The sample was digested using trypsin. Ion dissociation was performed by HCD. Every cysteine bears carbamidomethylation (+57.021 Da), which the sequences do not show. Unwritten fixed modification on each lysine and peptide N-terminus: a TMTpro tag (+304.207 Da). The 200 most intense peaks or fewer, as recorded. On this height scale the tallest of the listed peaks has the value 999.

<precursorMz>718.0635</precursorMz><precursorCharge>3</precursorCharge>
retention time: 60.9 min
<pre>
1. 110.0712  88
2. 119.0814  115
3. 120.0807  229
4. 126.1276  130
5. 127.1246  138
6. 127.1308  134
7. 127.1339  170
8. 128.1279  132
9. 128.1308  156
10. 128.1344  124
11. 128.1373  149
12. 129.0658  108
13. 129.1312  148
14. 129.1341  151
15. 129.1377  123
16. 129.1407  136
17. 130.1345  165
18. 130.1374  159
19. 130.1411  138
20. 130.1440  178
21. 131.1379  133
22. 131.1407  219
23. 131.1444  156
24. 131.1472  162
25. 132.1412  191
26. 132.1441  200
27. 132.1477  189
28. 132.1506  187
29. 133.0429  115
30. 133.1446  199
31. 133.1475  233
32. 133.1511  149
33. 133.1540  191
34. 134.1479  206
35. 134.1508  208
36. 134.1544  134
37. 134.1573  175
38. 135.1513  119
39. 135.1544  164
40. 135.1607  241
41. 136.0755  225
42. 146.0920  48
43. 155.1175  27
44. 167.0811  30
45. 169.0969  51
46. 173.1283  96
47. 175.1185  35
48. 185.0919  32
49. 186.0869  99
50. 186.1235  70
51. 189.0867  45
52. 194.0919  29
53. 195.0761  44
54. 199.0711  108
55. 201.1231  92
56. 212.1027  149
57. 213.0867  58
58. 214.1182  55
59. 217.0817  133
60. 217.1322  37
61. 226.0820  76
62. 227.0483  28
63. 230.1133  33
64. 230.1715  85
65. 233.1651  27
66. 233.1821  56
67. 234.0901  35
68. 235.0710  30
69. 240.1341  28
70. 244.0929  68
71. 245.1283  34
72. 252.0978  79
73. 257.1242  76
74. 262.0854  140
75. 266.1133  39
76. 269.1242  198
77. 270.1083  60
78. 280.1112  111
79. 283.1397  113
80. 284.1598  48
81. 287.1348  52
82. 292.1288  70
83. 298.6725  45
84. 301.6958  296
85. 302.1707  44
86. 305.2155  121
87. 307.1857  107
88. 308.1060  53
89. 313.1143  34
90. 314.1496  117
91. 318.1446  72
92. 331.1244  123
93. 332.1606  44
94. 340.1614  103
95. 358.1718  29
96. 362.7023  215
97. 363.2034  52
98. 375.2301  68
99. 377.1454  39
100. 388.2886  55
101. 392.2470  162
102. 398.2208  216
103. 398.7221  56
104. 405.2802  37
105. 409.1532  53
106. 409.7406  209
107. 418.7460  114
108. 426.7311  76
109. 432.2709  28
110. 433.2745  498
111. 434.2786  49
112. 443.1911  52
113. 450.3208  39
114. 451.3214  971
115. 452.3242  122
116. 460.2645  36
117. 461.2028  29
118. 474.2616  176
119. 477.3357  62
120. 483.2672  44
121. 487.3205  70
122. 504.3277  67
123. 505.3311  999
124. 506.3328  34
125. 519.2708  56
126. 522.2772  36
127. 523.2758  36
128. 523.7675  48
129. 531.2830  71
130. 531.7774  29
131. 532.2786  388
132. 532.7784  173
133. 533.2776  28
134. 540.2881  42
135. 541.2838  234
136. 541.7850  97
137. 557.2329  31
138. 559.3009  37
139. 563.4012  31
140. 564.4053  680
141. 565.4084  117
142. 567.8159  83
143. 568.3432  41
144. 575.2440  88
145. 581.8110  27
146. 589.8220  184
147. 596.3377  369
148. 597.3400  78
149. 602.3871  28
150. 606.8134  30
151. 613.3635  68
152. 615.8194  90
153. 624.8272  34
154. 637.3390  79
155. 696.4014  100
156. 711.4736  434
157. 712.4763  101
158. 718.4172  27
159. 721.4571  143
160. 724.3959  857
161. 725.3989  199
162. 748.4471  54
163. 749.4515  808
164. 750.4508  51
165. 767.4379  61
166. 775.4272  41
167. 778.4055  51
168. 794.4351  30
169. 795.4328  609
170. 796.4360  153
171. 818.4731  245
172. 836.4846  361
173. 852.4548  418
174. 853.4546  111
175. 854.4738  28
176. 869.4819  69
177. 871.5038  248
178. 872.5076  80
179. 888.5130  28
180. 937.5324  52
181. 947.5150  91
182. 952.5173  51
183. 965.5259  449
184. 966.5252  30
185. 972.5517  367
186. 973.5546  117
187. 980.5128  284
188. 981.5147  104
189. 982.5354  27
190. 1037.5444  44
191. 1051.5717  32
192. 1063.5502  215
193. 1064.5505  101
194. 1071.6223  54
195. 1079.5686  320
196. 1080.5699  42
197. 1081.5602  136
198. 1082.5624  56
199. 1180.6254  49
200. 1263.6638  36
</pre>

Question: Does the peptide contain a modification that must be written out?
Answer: No, there is none to report.

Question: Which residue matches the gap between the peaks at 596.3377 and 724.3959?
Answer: The spacing comes out at 128.0582. That corresponds to glutamine (Q), residue mass 128.0586.

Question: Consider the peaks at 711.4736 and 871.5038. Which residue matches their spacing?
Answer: Between the peaks lies a gap of 160.0302, matching cysteine (C) with carbamidomethylation, for which the residue mass is 160.0306.

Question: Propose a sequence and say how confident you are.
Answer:
- QYQAGQTVTCFLK (99%)

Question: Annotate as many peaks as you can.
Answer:
- 451.3214: y1
- 724.3959: b3
- 564.4053: y2
- 795.4328: b4
- 433.2745: b1
- 711.4736: y3
- 852.4548: b5
- 596.3377: b2
- 972.5517: y5
- 980.5128: b6
- 871.5038: y4
- 135.1607: reporter
- 133.1475: reporter
- 120.0807: F immonium
- 136.0755: Y immonium
- 131.1407: reporter
- 1063.5502: b7-H2O
- 134.1508: reporter
- 134.1479: reporter
- 132.1441: reporter
- 133.1446: reporter
- 725.3989: b3 isotope
- 269.1242: GQT-H2O internal
- 133.1540: reporter
- 132.1412: reporter
- 132.1477: reporter
- 132.1506: reporter
- 130.1440: reporter
- 134.1573: reporter
- 127.1339: reporter
- 130.1345: reporter
- 135.1544: reporter
- 131.1472: reporter
- 130.1374: reporter
- 128.1308: reporter
- 131.1444: reporter
- 796.4360: b4 isotope
- 129.1341: reporter
- 128.1373: reporter
- 133.1511: reporter
- 129.1312: reporter
- 130.1411: reporter
- 127.1246: reporter
- 1081.5602: b7
- 129.1407: reporter
- 127.1308: reporter
- 134.1544: reporter
- 131.1379: reporter
- 128.1279: reporter
- 126.1276: reporter
- 128.1344: reporter
- 129.1377: reporter
- 452.3242: y1 isotope
- 305.2155: whole tag
- 135.1513: reporter
- 565.4084: y2 isotope
- 973.5546: y5 isotope
- 133.0429: C(cam) immonium
- 853.4546: b5 isotope
- 981.5147: b6 isotope
- 712.4763: y3 isotope
- 1064.5505: b7-H2O isotope
- 696.4014: a3
- 872.5076: y4 isotope
- 597.3400: b2 isotope
- 257.1242: QAG internal
- 767.4379: a4
- 1082.5624: b7 isotope
- 1071.6223: y6
- 409.1532: TCF internal
- 287.1348: GQT internal
- 952.5173: a6
- 778.4055: b4-NH3
- 1180.6254: b8
- 434.2786: b1 isotope
- 284.1598: TVT-H2O internal
- 302.1707: TVT internal
- 568.3432: a2
- 405.2802: a1
- 1263.6638: b9-H2O
- 358.1718: AGQT internal
- 854.4738: y4-NH3

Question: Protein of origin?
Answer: Protein RRP5 homolog (PDCD11, Q14690), residues 1145 to 1157.

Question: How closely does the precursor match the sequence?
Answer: With a calculated m/z of 718.0621, the error comes to +2.0 ppm.

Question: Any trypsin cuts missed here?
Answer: Missed cleavages: none.